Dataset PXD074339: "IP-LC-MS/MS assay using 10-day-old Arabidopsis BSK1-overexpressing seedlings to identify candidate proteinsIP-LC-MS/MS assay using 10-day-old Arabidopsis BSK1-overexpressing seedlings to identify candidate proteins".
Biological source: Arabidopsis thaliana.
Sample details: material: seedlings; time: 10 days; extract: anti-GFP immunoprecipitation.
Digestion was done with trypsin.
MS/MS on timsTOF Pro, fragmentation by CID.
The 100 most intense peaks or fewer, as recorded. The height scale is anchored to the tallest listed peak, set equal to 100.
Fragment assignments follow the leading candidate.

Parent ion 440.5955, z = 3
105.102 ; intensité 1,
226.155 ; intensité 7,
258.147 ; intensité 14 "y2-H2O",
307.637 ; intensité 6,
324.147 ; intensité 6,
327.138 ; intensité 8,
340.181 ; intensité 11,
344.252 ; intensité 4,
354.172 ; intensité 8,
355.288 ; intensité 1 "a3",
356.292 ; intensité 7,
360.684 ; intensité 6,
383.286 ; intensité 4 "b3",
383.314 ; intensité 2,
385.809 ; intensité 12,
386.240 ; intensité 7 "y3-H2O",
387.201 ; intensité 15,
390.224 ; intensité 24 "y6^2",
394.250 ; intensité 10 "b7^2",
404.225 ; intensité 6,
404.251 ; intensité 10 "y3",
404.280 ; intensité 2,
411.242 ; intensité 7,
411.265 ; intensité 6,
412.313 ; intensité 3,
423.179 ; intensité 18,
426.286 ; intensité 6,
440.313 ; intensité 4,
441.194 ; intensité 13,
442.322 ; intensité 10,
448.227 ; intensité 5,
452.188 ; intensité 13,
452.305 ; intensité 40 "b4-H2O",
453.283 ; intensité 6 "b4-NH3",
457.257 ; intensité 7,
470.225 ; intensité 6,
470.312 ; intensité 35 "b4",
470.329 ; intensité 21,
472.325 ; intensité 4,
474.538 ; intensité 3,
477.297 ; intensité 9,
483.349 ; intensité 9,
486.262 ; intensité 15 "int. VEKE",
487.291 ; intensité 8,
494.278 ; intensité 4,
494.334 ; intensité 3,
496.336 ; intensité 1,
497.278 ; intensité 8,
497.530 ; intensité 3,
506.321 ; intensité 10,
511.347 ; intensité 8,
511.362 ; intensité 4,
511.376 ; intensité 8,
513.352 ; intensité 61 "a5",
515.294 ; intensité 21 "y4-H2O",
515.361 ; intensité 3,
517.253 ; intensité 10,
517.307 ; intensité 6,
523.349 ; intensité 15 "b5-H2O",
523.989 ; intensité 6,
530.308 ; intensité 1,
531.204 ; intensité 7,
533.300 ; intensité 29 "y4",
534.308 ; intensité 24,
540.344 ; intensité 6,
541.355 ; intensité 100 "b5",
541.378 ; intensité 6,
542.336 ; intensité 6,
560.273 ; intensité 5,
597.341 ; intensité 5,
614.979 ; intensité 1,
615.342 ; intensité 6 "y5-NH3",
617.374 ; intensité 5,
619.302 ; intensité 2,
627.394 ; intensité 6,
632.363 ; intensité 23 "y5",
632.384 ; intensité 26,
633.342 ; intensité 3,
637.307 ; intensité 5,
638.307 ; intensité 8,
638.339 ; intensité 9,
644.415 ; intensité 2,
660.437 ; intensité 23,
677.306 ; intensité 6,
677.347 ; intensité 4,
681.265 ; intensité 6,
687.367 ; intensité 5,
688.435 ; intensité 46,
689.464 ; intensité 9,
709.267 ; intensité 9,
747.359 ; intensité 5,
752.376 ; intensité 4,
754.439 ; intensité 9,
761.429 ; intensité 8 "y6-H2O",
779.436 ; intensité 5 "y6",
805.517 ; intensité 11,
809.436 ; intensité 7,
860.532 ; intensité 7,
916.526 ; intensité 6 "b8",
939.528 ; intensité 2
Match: RIISAFVEKEK [0.99]
PTMs: none
Chemical formula: C60H102N16O17
Theoretical neutral mass: 1318.7609 Da
Explained intensity: 42%